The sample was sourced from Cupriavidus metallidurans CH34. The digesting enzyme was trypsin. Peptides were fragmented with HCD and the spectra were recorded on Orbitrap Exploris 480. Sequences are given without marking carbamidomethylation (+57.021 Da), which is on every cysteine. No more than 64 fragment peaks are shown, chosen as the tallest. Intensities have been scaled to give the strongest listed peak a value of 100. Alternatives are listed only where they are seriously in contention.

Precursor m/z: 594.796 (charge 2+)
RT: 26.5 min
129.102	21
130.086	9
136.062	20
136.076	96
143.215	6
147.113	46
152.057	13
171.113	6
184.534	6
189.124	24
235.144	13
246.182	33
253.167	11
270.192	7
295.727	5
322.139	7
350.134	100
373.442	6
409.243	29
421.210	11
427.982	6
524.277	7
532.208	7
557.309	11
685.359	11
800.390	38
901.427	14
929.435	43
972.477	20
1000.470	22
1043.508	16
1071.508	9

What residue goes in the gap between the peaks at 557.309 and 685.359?
gap=128.050; residue=glutamine (Q); residue mass=128.059

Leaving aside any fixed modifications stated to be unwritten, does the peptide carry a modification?
Nope.

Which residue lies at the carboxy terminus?
Valine, i.e. V.

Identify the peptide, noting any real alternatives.
IRTGEQDEAAV, 99%

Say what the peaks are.
171.11: y2-H2O, 189.12: y2, 253.17: b2-NH3, 270.19: b2, 557.31: b5, 685.36: b6, 800.39: b7, 929.44: b8, 972.48: a9, 1000.47: b9, 1043.51: a10, 1071.51: b10

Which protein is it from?
Regulatory protein P-II for glutamine synthetase (glnB, Q1LQK9), residues 102 to 112.

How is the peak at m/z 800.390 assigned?
The peak at m/z 800.390 belongs to b7, i.e. the first 7 residues (IRTGEQD), charge 1+.